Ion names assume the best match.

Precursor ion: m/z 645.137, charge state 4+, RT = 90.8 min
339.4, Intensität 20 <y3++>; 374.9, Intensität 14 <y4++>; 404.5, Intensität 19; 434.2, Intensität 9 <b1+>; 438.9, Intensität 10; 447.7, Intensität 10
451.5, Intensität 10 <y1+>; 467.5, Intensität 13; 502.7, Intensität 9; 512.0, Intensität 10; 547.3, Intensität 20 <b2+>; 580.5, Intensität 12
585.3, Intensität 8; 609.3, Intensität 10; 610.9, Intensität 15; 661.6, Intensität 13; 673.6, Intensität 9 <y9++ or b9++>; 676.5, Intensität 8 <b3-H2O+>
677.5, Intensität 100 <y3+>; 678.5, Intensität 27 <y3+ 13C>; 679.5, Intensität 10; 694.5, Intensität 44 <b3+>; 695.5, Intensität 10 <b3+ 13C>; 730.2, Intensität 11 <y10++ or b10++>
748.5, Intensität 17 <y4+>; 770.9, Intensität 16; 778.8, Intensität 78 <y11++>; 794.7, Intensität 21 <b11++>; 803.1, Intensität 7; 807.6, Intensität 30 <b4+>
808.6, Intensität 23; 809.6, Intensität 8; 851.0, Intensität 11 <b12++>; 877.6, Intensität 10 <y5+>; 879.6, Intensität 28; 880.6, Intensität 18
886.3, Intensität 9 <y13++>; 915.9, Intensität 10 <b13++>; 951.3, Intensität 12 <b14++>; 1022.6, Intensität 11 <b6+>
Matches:
#1 [+304.2054]-EIFLSQPILLELEAP[+15.9949]LK[+304.2054] 0.65

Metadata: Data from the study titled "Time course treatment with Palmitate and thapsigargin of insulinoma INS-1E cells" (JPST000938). Source species: Rattus rattus. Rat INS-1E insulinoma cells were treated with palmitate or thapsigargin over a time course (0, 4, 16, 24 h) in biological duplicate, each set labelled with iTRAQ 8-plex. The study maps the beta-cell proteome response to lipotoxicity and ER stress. The sample was digested using trypsin. Mass spectrometer: LTQ Orbitrap Velos. Fragmentation method: CID. Fragment tolerance: 0.5 m/z.